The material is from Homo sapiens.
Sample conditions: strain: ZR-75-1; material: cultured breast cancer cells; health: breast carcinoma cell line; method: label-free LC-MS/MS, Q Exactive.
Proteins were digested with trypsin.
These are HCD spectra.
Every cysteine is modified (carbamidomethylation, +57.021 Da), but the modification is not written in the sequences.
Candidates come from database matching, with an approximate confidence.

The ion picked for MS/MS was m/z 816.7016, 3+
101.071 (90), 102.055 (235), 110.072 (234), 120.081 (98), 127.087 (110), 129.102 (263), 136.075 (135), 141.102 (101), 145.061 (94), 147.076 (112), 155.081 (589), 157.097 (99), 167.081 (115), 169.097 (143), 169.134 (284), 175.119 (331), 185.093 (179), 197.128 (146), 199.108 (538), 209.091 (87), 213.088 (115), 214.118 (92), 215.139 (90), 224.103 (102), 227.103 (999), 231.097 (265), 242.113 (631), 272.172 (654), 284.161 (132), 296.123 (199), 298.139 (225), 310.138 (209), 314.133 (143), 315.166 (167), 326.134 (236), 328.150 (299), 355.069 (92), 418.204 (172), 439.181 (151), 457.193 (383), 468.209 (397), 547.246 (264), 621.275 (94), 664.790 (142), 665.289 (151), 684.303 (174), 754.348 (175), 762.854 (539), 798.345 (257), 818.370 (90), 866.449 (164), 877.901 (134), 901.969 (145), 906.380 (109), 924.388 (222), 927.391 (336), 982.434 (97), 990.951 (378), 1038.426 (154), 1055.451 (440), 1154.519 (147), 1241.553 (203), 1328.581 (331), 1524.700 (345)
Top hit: PGSPEPETEPVSSVQENHENER, 99%
Modified residues: none
Molecular formula: C100H154N30O42
Monoisotopic mass: 2447.0837 Da
Precursor error: -0.3 ppm
From protein: Apoptosis-stimulating of p53 protein 2 (TP53BP2, Q13625)
Protein positions: 671-692
Protein's organism: Homo sapiens
Precursor neutral mass: 2447.083 Da
Residues whose order the peaks leave open: P1-G2, P4-E5, P6-E7, T8-E9, P10-V11, N20-E21
Ions assigned: [(101.071, "imm(Q)"), (102.055, "imm(E)"), (110.072, "imm(H)"), (127.087, "a2"), (145.061, "int. GS"), (155.081, "b2"), (157.097, "int. SP-CO"), (167.081, "int. SP-H2O"), (169.134, "int. PV-CO"), (175.119, "y1"), (185.093, "int. SP"), (197.128, "int. PV"), (199.108, "int. PE-CO"), (209.091, "int. PE-H2O"), (213.088, "int. ET-H2O"), (214.118, "a3"), (224.103, "b3-H2O"), (227.103, "int. PE"), (231.097, "int. ET"), (242.113, "b3"), (284.161, "int. PVS"), (296.123, "int. SPE-H2O"), (310.138, "int. PET-H2O"), (314.133, "int. SPE"), (315.166, "int. SVQ"), (328.150, "int. PET"), (418.204, "y3"), (457.193, "int. EPET"), (468.209, "b5"), (547.246, "y4"), (621.275, "y10^2"), (664.790, "y11^2"), (665.289, "y11^2 isotope"), (684.303, "y5"), (754.348, "y13-NH3^2"), (762.854, "y13^2"), (798.345, "y6"), (818.370, "y14-H2O^2"), (877.901, "y15^2"), (906.380, "b9-H2O"), (924.388, "b9"), (927.391, "y7"), (982.434, "y17-NH3^2"), (990.951, "y17^2"), (1038.426, "y8-NH3"), (1055.451, "y8"), (1154.519, "y9"), (1241.553, "y10"), (1328.581, "y11"), (1524.700, "y13")]